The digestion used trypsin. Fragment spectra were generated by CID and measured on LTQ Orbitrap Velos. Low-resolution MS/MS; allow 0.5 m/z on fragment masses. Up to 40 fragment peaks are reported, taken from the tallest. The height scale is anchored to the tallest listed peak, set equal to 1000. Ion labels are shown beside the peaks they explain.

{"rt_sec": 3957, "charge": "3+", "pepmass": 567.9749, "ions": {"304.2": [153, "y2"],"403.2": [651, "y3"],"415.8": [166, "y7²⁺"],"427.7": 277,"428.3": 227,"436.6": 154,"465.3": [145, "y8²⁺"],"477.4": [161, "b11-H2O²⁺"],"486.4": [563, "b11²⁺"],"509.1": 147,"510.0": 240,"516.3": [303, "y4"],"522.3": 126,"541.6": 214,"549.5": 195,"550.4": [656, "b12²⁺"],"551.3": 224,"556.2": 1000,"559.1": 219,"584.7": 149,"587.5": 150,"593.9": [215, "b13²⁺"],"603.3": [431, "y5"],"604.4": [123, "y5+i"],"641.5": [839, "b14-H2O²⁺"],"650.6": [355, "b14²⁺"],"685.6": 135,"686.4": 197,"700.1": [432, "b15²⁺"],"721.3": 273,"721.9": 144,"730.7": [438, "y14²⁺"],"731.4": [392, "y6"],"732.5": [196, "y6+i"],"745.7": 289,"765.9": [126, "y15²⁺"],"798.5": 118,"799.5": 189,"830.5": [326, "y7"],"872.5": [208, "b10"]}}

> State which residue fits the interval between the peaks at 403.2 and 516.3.
Peak-to-peak difference 113.1; matches leucine or isoleucine (L/I), residue mass 113.1.

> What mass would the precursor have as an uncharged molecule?
It is 1700.903 Da, since (m/z − 1.00728) × 3 gives that value.

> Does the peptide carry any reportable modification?
No, nothing to report.

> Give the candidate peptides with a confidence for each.
NGATGTIGTVVQSLVER
How sure: very strong
Could also be: none

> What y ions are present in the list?
y2, y3, y4, y5, y6, y7, y8, y14 and y15.